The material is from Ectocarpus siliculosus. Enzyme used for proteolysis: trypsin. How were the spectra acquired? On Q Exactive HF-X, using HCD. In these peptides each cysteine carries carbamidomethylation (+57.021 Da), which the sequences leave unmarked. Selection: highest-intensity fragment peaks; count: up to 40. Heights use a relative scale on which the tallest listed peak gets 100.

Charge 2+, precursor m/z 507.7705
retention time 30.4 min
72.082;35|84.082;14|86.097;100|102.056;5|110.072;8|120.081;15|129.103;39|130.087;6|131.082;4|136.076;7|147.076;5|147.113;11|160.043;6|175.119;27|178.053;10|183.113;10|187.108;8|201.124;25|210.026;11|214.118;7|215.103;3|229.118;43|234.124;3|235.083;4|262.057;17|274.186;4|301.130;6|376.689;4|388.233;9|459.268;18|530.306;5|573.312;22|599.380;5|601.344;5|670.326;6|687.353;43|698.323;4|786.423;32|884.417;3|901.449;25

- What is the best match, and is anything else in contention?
  1. IDVNNANVR - 0.99

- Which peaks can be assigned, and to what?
  72.082: immonium V, 86.097: immonium L/I, 175.119: y1, 187.108: internal-DV-CO, 201.124: a2, 214.118: internal-VN, 215.103: internal-DV, 229.118: b2, 274.186: y2, 388.233: y3, 459.268: y4, 573.312: y5, 670.326: y6-NH3, 687.353: y6, 786.423: y7, 884.417: y8-NH3, 901.449: y8

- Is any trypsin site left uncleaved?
  It has none.